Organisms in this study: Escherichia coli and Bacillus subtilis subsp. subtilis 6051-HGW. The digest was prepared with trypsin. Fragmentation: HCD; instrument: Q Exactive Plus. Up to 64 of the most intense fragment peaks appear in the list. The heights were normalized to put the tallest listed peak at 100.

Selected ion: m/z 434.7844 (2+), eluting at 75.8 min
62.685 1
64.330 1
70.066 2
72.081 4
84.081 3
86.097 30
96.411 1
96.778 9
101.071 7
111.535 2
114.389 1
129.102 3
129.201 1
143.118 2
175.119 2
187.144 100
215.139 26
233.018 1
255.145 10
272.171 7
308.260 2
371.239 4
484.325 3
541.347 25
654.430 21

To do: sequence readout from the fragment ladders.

The precursor is at m/z 434.7844, its charge is 2+, and its neutral mass is 867.554 Da.

y ladder, starting at 19.018 for water plus a proton, read from the C-terminus:
y1 175.119: +156.101 = R
y2 272.171: +97.052 = P
y3 371.239: +99.068 = V
y4 484.325: +113.086 = L/I
y5 541.347: +57.022 = G
y6 654.430: +113.083 = L/I
From the final y ion to the whole peptide (MH+): 214.13 = maybe L/I + T; order not shown

These steps get as far as <gap 214.13>LGLVPR, leaving the gaps open. Read L as L or I.

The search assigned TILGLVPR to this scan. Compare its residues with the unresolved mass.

- TI: calculated 214.132, observed 214.13
Calculated mass 867.554 Da; observed 867.554 Da.

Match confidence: 99%
Interpreted peaks:
ion	m/z
P immonium	70.066
V immonium	72.081
L/I immonium	86.097
y1	175.119
a2	187.144
b2	215.139
y2-NH3	255.145
y2	272.171
y3	371.239
y4	484.325
y5	541.347
y6	654.430